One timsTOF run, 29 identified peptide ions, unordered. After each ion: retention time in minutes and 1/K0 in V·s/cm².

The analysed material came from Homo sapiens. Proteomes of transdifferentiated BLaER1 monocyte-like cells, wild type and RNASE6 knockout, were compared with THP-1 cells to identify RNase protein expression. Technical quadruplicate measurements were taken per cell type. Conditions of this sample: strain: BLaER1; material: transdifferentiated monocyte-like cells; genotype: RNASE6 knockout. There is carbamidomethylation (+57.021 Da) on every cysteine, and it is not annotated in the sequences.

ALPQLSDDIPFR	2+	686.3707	74.2	0.974
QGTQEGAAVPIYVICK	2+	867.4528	60.2	1.057
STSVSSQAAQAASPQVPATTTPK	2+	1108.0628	35.1	1.209
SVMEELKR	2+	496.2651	17.5	0.837
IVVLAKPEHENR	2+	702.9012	10.8	1.009
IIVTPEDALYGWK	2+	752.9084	77.3	1.018
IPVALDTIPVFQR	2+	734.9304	81.1	1.012
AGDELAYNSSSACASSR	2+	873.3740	20.6	1.054
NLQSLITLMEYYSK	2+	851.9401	91.8	1.091
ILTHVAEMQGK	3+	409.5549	17.3	0.726
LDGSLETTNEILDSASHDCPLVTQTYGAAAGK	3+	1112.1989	79.8	1.110
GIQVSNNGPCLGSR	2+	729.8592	31.4	0.968
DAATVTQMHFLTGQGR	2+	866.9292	52.8	1.130
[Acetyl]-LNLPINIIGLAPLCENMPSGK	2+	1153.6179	95.1	1.244
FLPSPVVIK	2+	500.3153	57.6	0.814
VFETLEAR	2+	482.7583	35.1	0.844
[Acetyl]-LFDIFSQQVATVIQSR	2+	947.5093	95.3	1.141
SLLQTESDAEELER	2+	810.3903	50.3	1.015
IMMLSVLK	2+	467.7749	67.8	0.812
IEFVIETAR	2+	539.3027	36.8	0.864
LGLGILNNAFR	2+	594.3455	77.9	0.913
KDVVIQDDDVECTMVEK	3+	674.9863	42.6	0.860
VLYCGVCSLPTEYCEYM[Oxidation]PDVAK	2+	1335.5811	72.3	1.321
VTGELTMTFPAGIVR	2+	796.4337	76.4	1.032
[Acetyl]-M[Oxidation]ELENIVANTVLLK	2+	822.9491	94.7	1.110
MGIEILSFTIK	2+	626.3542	85.8	0.931
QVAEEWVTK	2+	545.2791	27.8	0.837
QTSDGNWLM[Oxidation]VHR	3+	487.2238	31.3	0.767
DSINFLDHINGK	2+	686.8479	58.3	0.957